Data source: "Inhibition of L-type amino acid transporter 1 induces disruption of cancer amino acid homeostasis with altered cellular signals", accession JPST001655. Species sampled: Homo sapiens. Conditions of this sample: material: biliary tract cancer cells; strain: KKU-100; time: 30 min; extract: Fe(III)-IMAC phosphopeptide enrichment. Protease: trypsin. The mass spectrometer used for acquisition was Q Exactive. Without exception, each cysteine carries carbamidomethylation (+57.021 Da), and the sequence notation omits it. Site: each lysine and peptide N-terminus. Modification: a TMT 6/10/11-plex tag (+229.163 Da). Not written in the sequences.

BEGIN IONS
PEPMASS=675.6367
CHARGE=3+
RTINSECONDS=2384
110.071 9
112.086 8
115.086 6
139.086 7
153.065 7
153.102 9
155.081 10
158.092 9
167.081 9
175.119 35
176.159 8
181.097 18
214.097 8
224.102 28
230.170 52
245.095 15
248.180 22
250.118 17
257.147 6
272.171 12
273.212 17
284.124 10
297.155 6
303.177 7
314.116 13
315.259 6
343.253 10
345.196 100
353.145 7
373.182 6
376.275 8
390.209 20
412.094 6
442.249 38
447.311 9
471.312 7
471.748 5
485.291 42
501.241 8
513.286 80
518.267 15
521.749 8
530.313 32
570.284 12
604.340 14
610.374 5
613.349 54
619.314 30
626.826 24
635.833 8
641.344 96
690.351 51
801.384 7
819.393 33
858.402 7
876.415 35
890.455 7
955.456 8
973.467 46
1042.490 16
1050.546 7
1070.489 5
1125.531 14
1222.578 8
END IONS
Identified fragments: 175.119 = y1, 303.177 = y3, 390.209 = y4, 518.267 = y5, 619.314 = y6, 690.351 = y7, 819.393 = y8, 876.415 = y9, 973.467 = y10, 345.196 = b1, 442.249 = b2, 513.286 = b3, 641.344 = b4, 158.092 = y1-NH3, 373.182 = y4-NH3, 501.241 = y5-NH3, 801.384 = y8-H2O, 858.402 = y9-H2O, 955.456 = y10-H2O, 1042.490 = y11-H3PO4, 521.749 = y11-H3PO4++, 485.291 = a3, 613.349 = a4, 155.081 = internal PG, 245.095 = internal PM[+15.9949], 284.124 = internal PGE, 297.155 = internal PAQ, 412.094 = internal PM[+15.9949]S[+79.9663], 112.086 = imm R-NH3, 230.170 = tag ion
Peptide: DPAQPM[+15.9949]S[+79.9663]PGEATQSGAR
Confidence in the match: 0.99
Elemental formula: C76[13C]4H131N23[15N]O33PS; Backbone bonds with an ion: 13 of 16; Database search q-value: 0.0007; Observed mass: 2023.888 Da; Order not fixed by the main ion series: P5-S7, G15-A16